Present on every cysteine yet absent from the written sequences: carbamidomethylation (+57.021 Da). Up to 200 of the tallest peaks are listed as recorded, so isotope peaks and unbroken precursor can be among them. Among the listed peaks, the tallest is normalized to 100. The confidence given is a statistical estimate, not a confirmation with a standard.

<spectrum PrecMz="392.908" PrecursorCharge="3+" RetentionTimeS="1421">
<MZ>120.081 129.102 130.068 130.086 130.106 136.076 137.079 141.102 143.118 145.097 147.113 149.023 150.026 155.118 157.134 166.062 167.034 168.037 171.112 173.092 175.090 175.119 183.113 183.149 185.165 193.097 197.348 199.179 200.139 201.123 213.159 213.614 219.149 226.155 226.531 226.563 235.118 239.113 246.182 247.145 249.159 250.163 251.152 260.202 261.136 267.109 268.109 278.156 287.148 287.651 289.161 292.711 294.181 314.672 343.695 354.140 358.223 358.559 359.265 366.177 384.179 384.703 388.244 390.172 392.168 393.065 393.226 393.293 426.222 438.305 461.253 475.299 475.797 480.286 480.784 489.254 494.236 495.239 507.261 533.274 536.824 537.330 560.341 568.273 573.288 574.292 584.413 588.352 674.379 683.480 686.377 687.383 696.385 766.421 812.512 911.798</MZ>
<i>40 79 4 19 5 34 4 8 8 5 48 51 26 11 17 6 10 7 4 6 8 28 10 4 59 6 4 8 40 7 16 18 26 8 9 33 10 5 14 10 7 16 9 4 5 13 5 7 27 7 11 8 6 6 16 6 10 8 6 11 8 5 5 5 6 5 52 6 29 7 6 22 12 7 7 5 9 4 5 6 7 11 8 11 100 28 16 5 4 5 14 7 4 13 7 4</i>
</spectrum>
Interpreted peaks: y(1)-H2O = 129.102; y(1)-NH3 = 130.086; y(1)-H2O 13C = 130.106; y(1) = 147.113; a(2) = 200.139; y(2) = 246.182; y(5)²⁺ = 292.711; y(3) = 359.265; y(8)²⁺ = 475.299; y(8)²⁺ 13C = 475.797; b(4) = 494.236; b(4) 13C = 495.239; y(5) = 584.413; y(6) = 683.480
Best match: NIHEVPKLVK
Reliability: 99%
Formula: C54H93N15O14 | Calculated monoisotopic mass: 1175.7026 Da | Intensity explained: 21% | Cleavages seen: 6 of 9 | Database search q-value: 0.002 | From protein: Large ribosomal subunit protein uL5 (rplE, H9UD85) | Residues: 28-37 | Order taken from the database: N1-I2, H3-E4, P6-K7

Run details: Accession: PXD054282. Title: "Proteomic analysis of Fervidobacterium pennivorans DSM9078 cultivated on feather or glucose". Sample source (organism): Fervidobacterium pennivorans DSM 9078. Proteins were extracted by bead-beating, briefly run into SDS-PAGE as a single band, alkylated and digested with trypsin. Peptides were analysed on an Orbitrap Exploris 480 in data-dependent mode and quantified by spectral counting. Conditions of this sample: strain: DSM 9078; genome: CP003260. The proteins were cleaved with trypsin. Spectrometer: Orbitrap Exploris 480.